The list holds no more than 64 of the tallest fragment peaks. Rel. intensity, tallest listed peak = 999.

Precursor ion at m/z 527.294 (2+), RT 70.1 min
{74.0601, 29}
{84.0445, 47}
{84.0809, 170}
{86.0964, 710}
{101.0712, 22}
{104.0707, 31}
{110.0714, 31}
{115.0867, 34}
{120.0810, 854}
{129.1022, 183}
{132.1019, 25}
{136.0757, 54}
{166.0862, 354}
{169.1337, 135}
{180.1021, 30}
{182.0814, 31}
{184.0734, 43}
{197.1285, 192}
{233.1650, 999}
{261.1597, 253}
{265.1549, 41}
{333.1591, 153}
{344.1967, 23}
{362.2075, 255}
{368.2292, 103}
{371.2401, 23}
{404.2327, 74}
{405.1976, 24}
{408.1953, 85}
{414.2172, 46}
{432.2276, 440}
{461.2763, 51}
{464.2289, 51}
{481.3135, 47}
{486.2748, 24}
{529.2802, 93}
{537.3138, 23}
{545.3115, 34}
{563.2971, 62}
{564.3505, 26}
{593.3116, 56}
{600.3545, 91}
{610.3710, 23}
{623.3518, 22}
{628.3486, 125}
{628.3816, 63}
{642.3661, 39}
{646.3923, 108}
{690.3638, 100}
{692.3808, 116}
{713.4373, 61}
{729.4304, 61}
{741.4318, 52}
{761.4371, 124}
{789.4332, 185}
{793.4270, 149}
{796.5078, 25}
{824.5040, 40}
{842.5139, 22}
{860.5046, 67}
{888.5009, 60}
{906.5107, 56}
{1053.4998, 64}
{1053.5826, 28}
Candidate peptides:
- FIM(+15.99)GKVPVF (99%)
Chemical formula: C52H80N10O11S | Share of listed intensity explained: 77% | Bonds covered: 7 of 8 | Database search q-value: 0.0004 | Species: Homo sapiens | Measured neutral mass: 1052.573 Da | Residues whose order the peaks leave open: G4-K5
Annotation: imm K-NH3 84.0809 | imm L/I 86.0964 | imm F 120.0810 | y1 166.0862 | int VP-CO 169.1337 | int VP 197.1285 | a2 233.1650 | b2 261.1597 | y2 265.1549 | int M(+15.99)GK 333.1591 | y3-H2O 344.1967 | y3 362.2075 | b3 408.1953 | int M(+15.99)GKV 432.2276 | y4 461.2763 | b5 593.3116 | b6-CH4SO 628.3816 | y6 646.3923 | b6 692.3808 | y7-CH4SO 729.4304 | a7 761.4371 | b7 789.4332 | y7 793.4270 | b8-CH4SO 824.5040 | y8-CH4SO 842.5139 | a8 860.5046 | b8 888.5009 | y8 906.5107 | parent 1053.5826

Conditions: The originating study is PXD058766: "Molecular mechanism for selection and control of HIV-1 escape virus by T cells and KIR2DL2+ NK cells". Species listed for the study: Homo sapiens and Human immunodeficiency virus 1. Experimental condition: strain: CD4.221-C*12:02; material: B lymphoblastoid cells; treatment: HIV-1 NL4-3 PolV472A infection; genotype: virus Pol V472A mutant; time: 3 days post infection; extract: HLA class I peptides (W6/32 immunoprecipitation); fraction: even fraction pool. The analysis was done without digesting the sample with a protease. Acquired on Q Exactive HF.